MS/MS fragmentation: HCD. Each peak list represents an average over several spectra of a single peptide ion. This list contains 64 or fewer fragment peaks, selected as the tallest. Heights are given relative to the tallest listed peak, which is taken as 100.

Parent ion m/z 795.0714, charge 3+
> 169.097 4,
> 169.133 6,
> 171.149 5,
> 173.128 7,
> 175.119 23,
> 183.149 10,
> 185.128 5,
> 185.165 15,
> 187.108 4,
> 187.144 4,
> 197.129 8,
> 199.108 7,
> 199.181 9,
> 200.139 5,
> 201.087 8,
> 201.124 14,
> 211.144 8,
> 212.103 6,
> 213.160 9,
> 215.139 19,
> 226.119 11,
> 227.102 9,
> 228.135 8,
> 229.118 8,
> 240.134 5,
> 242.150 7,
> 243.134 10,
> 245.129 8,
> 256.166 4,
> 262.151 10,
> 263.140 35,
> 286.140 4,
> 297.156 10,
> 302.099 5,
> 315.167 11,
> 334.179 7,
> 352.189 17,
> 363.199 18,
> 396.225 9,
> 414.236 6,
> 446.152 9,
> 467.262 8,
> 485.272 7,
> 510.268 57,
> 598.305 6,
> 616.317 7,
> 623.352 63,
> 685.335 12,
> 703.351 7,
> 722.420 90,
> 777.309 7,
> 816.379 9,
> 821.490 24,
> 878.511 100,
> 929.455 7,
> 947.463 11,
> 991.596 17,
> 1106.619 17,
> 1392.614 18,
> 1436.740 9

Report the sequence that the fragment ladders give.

The neutral mass calculated from the precursor m/z 795.0714 and charge 3+ is 2382.192 Da.

The y ladder begins at 19.018 (water plus a proton) and is read from the C-terminus:
y1 175.119: +156.101 = R
y2 262.151: +87.032 = S
y3 363.199: +101.048 = T
y4 510.268: +147.069 = F
y5 623.352: +113.084 = L/I
y6 722.420: +99.068 = V
y7 821.490: +99.070 = V
y8 878.511: +57.021 = G
y9 991.596: +113.085 = L/I
y10 1106.619: +115.023 = D
y? 1436.740: +330.121 = an open gap
From the last y ion to the intact peptide (MH+): 946.46 = an open gap

b ions read from the N-terminal end; the starting point is a proton (1.007):
b? 228.135: +227.128 = a gap (could be A + R, or L/I + N, or Q + V, in either order)
b? 315.167: +87.032 = S
b? 414.236: +99.069 = V
b? 485.272: +71.036 = A
b? 616.317: +131.045 = M
b? 703.351: +87.034 = S
b? 947.463: +244.112 = a gap (could be F + P, or L/I + M, in either order)
b? 1392.614: +445.151 = an open gap

From these steps alone: {227.128}SVAMS{244.112}{330.121}DLGVVLFTSR. Read L as L or I.

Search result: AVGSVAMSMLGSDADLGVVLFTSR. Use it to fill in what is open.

- AVG: calculated 227.127, observed 227.128
- ML: calculated 244.125, observed 244.112
- GSDA: calculated 330.118, observed 330.121
Calculated mass 2382.192 Da; observed 2382.192 Da.

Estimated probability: 99%
Fragment assignments: 175.119 [y1] | 262.151 [y2] | 363.199 [y3] | 510.268 [y4] | 623.352 [y5] | 722.420 [y6] | 821.490 [y7] | 878.511 [y8] | 991.596 [y9] | 1106.619 [y10] | 1436.740 [y14] | 228.135 [b3] | 315.167 [b4] | 414.236 [b5] | 485.272 [b6] | 616.317 [b7] | 703.351 [b8] | 947.463 [b10] | 1392.614 [b15] | 297.156 [b4-H2O] | 396.225 [b5-H2O] | 467.262 [b6-H2O] | 598.305 [b7-H2O] | 685.335 [b8-H2O] | 816.379 [b9-H2O] | 929.455 [b10-H2O] | 200.139 [a3] | 169.097 [int(SV-H2O)] | 185.165 [int(VL-CO)] | 187.108 [int(SV)] | 201.124 [int(DL-CO)] | 213.160 [int(VL)] | 229.118 [int(DL)] | 245.129 [int(ML)] | 256.166 [int(GVV)] | 286.140 [int(DLG)] | 302.099 [int(DAD)]